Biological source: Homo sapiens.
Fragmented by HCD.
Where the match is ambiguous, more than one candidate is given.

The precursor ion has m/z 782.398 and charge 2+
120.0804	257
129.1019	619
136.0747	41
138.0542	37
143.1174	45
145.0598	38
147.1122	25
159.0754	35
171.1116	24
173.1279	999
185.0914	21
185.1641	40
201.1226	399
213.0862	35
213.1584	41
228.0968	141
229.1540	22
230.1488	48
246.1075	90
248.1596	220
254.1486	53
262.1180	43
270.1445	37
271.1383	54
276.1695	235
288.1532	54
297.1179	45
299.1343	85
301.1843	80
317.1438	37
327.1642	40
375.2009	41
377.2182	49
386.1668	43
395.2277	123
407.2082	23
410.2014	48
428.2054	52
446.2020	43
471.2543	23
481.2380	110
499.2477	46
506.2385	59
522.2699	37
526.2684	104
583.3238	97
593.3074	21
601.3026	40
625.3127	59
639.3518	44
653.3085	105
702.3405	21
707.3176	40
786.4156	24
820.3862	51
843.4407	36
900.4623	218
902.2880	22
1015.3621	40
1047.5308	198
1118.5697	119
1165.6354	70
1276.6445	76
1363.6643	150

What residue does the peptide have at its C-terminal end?
That is threonine (T).

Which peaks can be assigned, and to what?
ion	m/z
y2 +KT	248.16
y3 +F	395.23
y4 +M	526.27
y5 +L	639.35
y6 +F	786.42
y7 +G	843.44
y8 +G	900.46
y9 +F	1047.53
y10 +A	1118.57
y12 +GT	1276.64
y13 +S	1363.66
b2 +SL	201.12
b3 +S	288.15
y2-H2O	230.15
y3-H2O	377.22
y11-H2O 2+	601.30
b3-H2O	270.14
b4-H2O	327.16
b6-H2O	499.25
a2	173.13
internal SG	145.06
internal GT	159.08
internal SGT-H2O	228.10
internal SGT	246.11
internal FGG	262.12
internal FK	276.17
internal SGTA	317.14
internal GGFL	375.20
internal MFK	407.21
imm F	120.08

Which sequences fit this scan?
SLSGTAFGGFLMFKT (0.99)

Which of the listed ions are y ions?
y2, y3, y4, y5, y6, y7, y8, y9, y10, y12 and y13.

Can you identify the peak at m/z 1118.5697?
The peak at m/z 1118.5697 belongs to y10, i.e. the last 10 residues (AFGGFLMFKT), charge 1+.

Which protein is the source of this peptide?
Multimerin-2 (MMRN2, Q9H8L6), residues 935 to 949.